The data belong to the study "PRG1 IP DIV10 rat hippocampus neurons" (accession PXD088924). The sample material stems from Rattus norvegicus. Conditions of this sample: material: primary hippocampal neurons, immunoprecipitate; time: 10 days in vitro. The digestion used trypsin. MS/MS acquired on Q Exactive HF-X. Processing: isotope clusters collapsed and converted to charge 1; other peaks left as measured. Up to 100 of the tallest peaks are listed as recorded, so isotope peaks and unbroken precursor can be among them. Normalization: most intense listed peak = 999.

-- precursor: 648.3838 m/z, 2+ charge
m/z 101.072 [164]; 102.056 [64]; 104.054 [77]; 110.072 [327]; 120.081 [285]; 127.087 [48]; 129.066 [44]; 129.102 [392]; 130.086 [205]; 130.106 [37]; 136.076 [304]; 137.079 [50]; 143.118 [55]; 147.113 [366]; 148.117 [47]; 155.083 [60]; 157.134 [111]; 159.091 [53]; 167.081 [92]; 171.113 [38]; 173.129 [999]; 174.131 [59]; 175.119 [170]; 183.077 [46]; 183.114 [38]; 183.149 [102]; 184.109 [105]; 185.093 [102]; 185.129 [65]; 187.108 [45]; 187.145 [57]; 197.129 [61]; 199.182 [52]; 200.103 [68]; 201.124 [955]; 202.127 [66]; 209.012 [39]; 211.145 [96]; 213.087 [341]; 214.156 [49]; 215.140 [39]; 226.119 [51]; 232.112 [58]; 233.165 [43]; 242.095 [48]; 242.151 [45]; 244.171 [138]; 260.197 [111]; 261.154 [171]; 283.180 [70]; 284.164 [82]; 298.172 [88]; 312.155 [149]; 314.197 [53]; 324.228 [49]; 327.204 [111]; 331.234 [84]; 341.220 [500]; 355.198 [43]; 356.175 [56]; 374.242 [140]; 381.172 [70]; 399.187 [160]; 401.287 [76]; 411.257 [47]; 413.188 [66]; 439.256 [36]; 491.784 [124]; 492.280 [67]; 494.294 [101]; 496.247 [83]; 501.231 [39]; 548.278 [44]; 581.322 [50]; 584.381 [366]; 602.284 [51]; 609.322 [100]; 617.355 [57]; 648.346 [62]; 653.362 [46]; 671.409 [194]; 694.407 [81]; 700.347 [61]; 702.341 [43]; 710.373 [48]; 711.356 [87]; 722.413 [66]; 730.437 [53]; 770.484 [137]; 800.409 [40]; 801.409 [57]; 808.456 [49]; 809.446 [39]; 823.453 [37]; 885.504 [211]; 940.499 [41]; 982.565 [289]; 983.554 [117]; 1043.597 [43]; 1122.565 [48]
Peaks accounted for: y1 +K (147.113); y2 +N (261.154); y3 +L (374.242); y5 +PI (584.381); y6 +S (671.409); y7 +V (770.484); y8 +D (885.504); y9 +P (982.565); y9++ (491.784); b2 +SL (201.124); b4 +LP (411.257); b8 (809.446); y1-H2O (129.102); y1-NH3 (130.086); y6-H2O++ (327.204); b2-H2O (183.114); a2 (173.129); PDV internal (312.155); LLP internal (324.228); ILN internal (341.220); PDVS internal (399.187); LLPD internal (439.256); PDVSPI internal (609.322); y1-H2O 13C (130.106); y1 13C (148.117); a2 13C (174.131); b2 13C (202.127)
Rank 1: SLLPDVSPILNK
Match probability: 0.99
Modified residues: none
Chemical formula: C59H102N14O18
Calculated mass: 1294.7497 Da
Error: +2.6 ppm
Matched intensity: 51%
Cleavages seen: 10 of 11
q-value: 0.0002
Source protein: ST8 alpha-N-acetyl-neuraminide alpha-2,8-sialyltransferase 3 (St8sia3, G3V8D0)
Protein positions: 146-157
Species: Rattus norvegicus
Observed mass: 1294.753 Da